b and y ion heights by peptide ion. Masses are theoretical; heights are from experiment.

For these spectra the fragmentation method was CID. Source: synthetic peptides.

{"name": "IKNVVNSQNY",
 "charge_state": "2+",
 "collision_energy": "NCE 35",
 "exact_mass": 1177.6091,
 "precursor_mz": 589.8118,
 "peaks": [[182.081, 50, "y1"], [242.186, 60, "b2"], [296.124, 220, "y2"], [356.229, 30, "b3"], [378.224, 10, "b7(2+)"], [424.183, 90, "y3"], [442.253, 50, "b8(2+)"], [455.298, 260, "b4"], [499.275, 829, "b9(2+)"], [511.215, 350, "y4"], [533.270, 20, "y9(2+)"], [554.366, 999, "b5"], [625.258, 639, "y5"], [668.409, 420, "b6"], [724.326, 340, "y6"], [755.441, 80, "b7"], [823.394, 30, "y7"], [883.500, 370, "b8"], [937.437, 170, "y8"], [997.543, 180, "b9"]]}

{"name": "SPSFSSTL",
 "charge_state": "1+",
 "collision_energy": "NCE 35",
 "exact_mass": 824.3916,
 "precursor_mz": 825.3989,
 "peaks": [[272.124, 82, "b3"], [320.182, 20, "y3"], [407.214, 102, "y4"], [419.193, 530, "b4"], [506.225, 816, "b5"], [554.282, 469, "y5"], [593.257, 408, "b6"], [641.314, 550, "y6"], [694.304, 999, "b7"], [738.367, 122, "y7"]]}

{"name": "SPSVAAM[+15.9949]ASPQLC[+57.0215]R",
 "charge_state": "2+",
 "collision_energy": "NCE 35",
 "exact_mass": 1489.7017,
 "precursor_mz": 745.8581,
 "peaks": [[272.124, 20, "b3"], [335.150, 180, "y2"], [371.193, 30, "b4"], [442.230, 110, "b5"], [448.234, 140, "y3"], [513.267, 80, "b6"], [525.247, 10, "y9(2+)"], [560.766, 40, "y10(2+)"], [576.292, 50, "y4"], [610.300, 40, "y11(2+)"], [653.816, 70, "y12(2+)"], [660.302, 100, "b7"], [673.345, 999, "y5"], [702.342, 40, "y13(2+)"], [731.339, 230, "b8"], [760.377, 619, "y6"], [818.371, 290, "b9"], [831.414, 460, "y7"], [915.424, 30, "b10"], [978.450, 350, "y8"], [1043.483, 70, "b11"], [1049.487, 420, "y9"], [1120.524, 420, "y10"], [1156.567, 130, "b12"], [1219.592, 30, "y11"], [1306.624, 20, "y12"], [1316.597, 60, "b13"]]}